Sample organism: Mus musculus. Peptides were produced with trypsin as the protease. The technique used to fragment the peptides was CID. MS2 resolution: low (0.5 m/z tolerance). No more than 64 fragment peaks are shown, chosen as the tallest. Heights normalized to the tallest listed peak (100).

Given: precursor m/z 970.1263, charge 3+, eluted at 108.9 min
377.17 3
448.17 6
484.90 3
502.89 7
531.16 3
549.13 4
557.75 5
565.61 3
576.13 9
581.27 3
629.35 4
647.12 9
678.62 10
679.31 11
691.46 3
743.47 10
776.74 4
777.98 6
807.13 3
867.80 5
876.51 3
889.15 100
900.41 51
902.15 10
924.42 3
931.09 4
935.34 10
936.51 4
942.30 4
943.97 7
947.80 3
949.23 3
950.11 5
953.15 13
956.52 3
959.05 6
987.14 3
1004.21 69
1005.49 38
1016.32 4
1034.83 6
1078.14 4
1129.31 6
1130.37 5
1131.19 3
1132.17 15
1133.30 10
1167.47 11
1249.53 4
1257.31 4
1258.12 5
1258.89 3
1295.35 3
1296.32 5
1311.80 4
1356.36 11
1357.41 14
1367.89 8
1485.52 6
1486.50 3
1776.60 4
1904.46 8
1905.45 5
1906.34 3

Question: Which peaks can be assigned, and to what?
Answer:
y3	448.17
y4	576.13
y5	647.12
y6	777.98
y8	1004.21
y9	1132.17
y10	1295.35
y12²⁺	776.74
b1	377.17
b3	581.27
b7	1016.32
b8	1129.31
b10	1356.36
b10²⁺	678.62
b11	1485.52
b11²⁺	743.47
b12²⁺	807.13
b13	1776.60
b13²⁺	889.15
b14²⁺	953.15
b18²⁺	1167.47
y8-NH3	987.14
b8 13C	1130.37
y9 13C	1133.30
b11 13C	1486.50

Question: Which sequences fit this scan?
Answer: (+229.16)-FGFSSC(+57.02)TLQVEQYQPEMAQC(+57.02)LR, 99%

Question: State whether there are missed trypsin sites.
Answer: No, none.

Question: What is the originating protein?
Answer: Probable proton-coupled zinc antiporter SLC30A3 (Slc30a3, P97441), residues 360 to 381.

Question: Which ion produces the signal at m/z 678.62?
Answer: The peak at m/z 678.62 belongs to b10²⁺, i.e. the first 10 residues (FGFSSCTLQV), charge 2+.